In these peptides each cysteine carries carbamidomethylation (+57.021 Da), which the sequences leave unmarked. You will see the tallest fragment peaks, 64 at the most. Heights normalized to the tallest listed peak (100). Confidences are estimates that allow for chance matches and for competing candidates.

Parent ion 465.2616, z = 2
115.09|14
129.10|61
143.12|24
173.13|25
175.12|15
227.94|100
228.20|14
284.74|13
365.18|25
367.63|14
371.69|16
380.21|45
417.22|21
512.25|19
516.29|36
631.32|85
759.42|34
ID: GLKDVNQR
Probability: 99%
Modified residues: none; Bond coverage: 5 of 7; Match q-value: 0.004; Residues the ladder does not order: G1-L2, N6-Q7
Interpreted peaks: 175.12 y1+ | 417.22 y3+ | 516.29 y4+ | 631.32 y5+ | 759.42 y6+ | 380.21 y6++ | 371.69 y6-NH3++ | 143.12 a2+

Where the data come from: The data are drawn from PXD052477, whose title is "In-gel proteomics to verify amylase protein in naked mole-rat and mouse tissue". Species in the dataset: Mus musculus and Heterocephalus glaber. Sample conditions: extract: in-gel tryptic digest. The proteins were cleaved with trypsin. MS instrument: Orbitrap Exploris 480 | fragmentation: HCD.